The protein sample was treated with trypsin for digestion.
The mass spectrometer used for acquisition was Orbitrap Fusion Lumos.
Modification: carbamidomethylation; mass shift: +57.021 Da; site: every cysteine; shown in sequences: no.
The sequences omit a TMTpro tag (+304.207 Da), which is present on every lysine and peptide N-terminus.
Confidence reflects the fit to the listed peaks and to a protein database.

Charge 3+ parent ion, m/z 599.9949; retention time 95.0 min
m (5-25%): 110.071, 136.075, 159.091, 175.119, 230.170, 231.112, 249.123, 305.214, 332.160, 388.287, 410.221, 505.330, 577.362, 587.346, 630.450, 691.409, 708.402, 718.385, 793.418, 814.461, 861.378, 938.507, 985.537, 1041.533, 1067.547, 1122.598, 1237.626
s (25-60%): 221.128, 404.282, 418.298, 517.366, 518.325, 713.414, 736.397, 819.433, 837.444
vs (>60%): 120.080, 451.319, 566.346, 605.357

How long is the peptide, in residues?
Number of residues: 10.

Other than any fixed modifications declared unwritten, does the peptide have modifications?
No.

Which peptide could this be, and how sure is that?
VNSMTFTFDK
Chance of being right: 99%

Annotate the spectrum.
imm(F) = 120.08 | internal TF-CO = 221.13 | internal TF-H2O = 231.11 | internal TF = 249.12 | intact tag = 305.21 | b1 = 404.28 | y1 = 451.32 | b2 = 518.33 | y2 = 566.35 | a3 = 577.36 | b3-H2O = 587.35 | b3 = 605.36 | a4 = 708.40 | y3 = 713.41 | b4-H2O = 718.39 | b4 = 736.40 | y4 = 814.46 | b5-H2O = 819.43 | b5 = 837.44 | b7-H2O = 1067.55

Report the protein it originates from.
BOS complex subunit NOMO1 (Nomo1, Q6GQT9), residues 532 to 541.

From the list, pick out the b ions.
b1, b2, b3, b4 and b5.